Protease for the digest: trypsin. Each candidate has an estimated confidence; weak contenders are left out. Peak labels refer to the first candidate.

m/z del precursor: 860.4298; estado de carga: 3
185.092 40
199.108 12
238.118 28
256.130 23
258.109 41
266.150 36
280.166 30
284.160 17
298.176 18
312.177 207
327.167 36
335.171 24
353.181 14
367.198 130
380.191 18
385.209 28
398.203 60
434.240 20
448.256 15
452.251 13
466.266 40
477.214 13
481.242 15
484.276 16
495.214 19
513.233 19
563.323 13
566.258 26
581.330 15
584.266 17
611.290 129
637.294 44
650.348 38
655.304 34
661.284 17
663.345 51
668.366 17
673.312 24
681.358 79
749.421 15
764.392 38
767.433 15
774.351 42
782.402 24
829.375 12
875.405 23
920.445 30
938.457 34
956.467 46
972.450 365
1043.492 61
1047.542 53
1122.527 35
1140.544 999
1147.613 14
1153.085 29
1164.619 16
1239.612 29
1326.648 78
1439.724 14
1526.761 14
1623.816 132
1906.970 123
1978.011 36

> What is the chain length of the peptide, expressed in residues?
26 residues long.

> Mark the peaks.
1140.544 = b13 | 972.450 = y8 | 312.177 = y2 | 1623.816 = y15 | 367.198 = internal-PAPT | 611.290 = y5 | 1906.970 = y18 | 1326.648 = y12 | 1043.492 = y9 | 398.203 = internal-PSAAA | 956.467 = b11 | 774.351 = y6 | 258.109 = b3-H2O | 185.092 = internal-PS | 327.167 = internal-PSAA | 266.150 = internal-PAP | 1978.011 = y19 | 1122.527 = b13-H2O | 655.304 = b8-H2O | 938.457 = b11-H2O | 280.166 = internal-PSI-H2O | 1239.612 = y11 | 238.118 = internal-PSA-H2O | 385.209 = internal-PSIS | 673.312 = b8 | 875.405 = y7 | 256.130 = internal-PSA | 513.233 = b6-H2O | 298.176 = internal-PSI | 284.160 = internal-PSV | 661.284 = internal-PTYPSD | 584.266 = b7-H2O | 484.276 = internal-PSISV | 581.330 = internal-PSVPSI | 1526.761 = y14 | 1439.724 = b16 | 199.108 = internal-TP

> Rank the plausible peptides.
{"SSTPSAAAPSVPSISVPAPTYPSDHR": "secure, 99%"}

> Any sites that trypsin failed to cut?
No site was missed.

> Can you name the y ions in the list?
y2, y5, y6, y7, y8, y9, y11, y12, y14, y15, y18 and y19.

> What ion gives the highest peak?
The m/z 1140.544 peak is b13, meaning the first 13 residues (SSTPSAAAPSVPS), charge 1+.

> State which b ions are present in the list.
b8, b11, b13 and b16.